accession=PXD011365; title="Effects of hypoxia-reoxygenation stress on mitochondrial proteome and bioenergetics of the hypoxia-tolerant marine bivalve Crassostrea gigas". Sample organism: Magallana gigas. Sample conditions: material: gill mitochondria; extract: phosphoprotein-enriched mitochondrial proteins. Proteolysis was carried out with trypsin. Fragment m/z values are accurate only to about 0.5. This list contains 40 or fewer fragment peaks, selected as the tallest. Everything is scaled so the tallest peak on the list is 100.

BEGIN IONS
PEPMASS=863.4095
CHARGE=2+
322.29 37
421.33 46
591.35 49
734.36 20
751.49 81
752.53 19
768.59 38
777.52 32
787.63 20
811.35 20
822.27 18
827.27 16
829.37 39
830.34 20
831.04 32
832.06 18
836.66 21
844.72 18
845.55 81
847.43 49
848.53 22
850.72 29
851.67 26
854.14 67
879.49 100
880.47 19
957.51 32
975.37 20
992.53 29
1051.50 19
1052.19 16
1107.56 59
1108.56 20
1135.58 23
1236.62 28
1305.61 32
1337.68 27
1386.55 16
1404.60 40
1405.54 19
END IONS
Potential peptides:
  ATSETEDIQC[Carbamidomethyl]GLVFR (very high, 99%)
Mods: carbamidomethylation on C10
Theoretical neutral mass: 1724.8039 Da
Mass error: +0.3 ppm
Intensity explained: 71%
Bond coverage: 10 of 14
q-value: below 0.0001
From protein: NADPH:adrenodoxin oxidoreductase, mitochondrial (CGI_10019176, K1QKS3)
Protein's organism: Magallana gigas
Measured neutral mass: 1724.804 Da
Order not fixed by the main ion series: A1-T2, S3-E4, G11-L12, F14-R15
Peak annotations: 322.29 = y2; 421.33 = y3; 591.35 = y5; 734.36 = b7; 751.49 = y6; 752.53 = y6 13C; 777.52 = y13++; 829.37 = b8-H2O; 830.34 = b8-H2O 13C; 847.43 = b8; 848.53 = b8 13C; 854.14 = parent-H2O++; 879.49 = y7; 880.47 = y7 13C; 957.51 = b9-H2O; 975.37 = b9; 992.53 = y8; 1107.56 = y9; 1108.56 = y9 13C; 1135.58 = b10; 1236.62 = y10; 1305.61 = b12; 1337.68 = y11; 1404.60 = b13; 1405.54 = b13 13C